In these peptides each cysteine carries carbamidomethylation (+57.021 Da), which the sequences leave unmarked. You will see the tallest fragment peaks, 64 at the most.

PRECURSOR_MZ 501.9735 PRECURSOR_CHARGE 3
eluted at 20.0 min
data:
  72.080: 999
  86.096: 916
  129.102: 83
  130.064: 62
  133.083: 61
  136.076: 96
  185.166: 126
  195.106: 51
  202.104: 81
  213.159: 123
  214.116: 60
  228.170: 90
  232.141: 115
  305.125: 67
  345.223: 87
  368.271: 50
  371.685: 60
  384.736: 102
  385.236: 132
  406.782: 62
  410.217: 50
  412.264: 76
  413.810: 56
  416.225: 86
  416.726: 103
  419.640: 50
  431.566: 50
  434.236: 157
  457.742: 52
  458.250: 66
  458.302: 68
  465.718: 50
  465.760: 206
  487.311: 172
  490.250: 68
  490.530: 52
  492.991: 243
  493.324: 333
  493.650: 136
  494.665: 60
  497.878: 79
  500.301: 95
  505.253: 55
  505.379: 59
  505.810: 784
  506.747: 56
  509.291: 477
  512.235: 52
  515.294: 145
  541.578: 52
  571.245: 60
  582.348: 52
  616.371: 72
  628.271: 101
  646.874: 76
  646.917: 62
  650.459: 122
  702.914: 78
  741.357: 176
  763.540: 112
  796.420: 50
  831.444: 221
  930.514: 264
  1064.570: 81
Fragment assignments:
m/z 571.245: y4
m/z 628.271: y5
m/z 741.357: y6
m/z 1064.570: y9
m/z 702.914: y12(2+)
m/z 213.159: b2
m/z 650.459: b6
m/z 763.540: b7
m/z 129.102: y1-H2O
m/z 185.166: a2
m/z 72.080: Imm-V
m/z 86.096: Imm-L/I
m/z 136.076: Imm-Y
Best candidate: VIVKPLLLGCTYK
Estimated confidence: confident
Next best: none found
Mods: only the fixed ones | Formula: C71H122N16O17S | Calculated mass: 1502.8895 Da | Error: +6.1 ppm | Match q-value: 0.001 | Protein: Zonadhesin (ZAN, A0A9L0S0J2) | Organism: Equus caballus | Neutral mass: 1502.899 Da | Order not shown by the fragments: V3-K4, P5-L6, C10-K13

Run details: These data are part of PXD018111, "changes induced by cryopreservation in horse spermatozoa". Sample from Equus caballus. Digestion protease: trypsin. Precursor fragmentation: CID.